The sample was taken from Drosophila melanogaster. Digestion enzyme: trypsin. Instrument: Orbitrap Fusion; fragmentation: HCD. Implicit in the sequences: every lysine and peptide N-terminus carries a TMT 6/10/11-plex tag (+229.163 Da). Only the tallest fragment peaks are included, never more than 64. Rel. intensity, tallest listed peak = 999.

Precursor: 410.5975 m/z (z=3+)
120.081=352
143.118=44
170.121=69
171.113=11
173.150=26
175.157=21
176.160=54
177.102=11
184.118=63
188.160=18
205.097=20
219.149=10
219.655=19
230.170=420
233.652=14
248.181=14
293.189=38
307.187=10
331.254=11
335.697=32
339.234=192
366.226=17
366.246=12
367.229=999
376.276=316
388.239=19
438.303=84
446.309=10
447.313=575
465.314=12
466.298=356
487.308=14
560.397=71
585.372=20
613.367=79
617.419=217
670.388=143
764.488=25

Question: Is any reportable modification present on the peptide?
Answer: No, none.

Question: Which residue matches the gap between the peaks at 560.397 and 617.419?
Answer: The peaks are 57.022 apart, matching glycine (G) with residue mass 57.021.

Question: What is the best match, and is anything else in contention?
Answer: HVFGLAK (99%)

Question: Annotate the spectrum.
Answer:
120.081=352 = imm. F
143.118=44 = int(GL-CO)
170.121=69 = ?
171.113=11 = int(GL)
173.150=26 = ?
175.157=21 = ?
176.160=54 = ?
177.102=11 = int(FG-CO)
184.118=63 = b(1)++
188.160=18 = ?
205.097=20 = int(FG)
219.149=10 = ?
219.655=19 = ?
230.170=420 = cleaved tag
233.652=14 = b(2)++
248.181=14 = ?
293.189=38 = ?
307.187=10 = b(3)++
331.254=11 = ?
335.697=32 = b(4)++
339.234=192 = a(1)+
366.226=17 = ?
366.246=12 = ?
367.229=999 = b(1)+
376.276=316 = y(1)+
388.239=19 = ?
438.303=84 = a(2)+
446.309=10 = ?
447.313=575 = y(2)+
465.314=12 = ?
466.298=356 = b(2)+
487.308=14 = ?
560.397=71 = y(3)+
585.372=20 = a(3)+
613.367=79 = b(3)+
617.419=217 = y(4)+
670.388=143 = b(4)+
764.488=25 = y(5)+

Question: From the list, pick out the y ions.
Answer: y1, y2, y3, y4 and y5.

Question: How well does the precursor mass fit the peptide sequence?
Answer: Error +0.7 ppm vs. calculated m/z 410.5972.

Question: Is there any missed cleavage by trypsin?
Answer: No missed sites.

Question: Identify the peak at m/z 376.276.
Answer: The ion at m/z 376.276 is y(1)+, corresponding to the last residue (K), charge 1+.